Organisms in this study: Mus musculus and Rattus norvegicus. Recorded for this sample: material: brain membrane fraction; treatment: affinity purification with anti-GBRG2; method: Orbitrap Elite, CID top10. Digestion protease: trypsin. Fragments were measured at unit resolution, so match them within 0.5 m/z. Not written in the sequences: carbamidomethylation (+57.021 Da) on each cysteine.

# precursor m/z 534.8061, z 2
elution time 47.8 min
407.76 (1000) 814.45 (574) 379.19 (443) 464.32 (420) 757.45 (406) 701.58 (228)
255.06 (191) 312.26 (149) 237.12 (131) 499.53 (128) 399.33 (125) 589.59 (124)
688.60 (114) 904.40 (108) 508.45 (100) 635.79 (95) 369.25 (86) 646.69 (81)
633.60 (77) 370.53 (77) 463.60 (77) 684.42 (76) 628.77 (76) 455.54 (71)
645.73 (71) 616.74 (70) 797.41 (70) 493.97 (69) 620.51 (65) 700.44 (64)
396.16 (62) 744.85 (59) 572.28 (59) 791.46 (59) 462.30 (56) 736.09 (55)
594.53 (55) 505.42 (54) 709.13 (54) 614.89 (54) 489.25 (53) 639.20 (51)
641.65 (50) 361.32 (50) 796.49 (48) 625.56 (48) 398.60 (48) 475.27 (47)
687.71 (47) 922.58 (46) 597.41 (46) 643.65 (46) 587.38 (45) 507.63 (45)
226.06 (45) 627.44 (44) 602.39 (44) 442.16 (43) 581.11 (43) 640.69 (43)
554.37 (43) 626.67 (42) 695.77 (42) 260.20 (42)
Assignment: [Formyl]-ILGPQGNTIK
Assignment confidence: 0.80
Other possibilities: none close
Measured neutral mass: 1067.598 Da
Matched peaks: 260.20 y2; 361.32 y3; 475.27 y4; 757.45 y7; 379.19 y7²⁺; 814.45 y8; 407.76 y8²⁺; 464.32 y9²⁺; 255.06 b2; 312.26 b3; 922.58 b9; 796.49 y8-H2O; 797.41 y8-NH3; 237.12 b2-H2O; 791.46 b8-H2O; 904.40 b9-H2O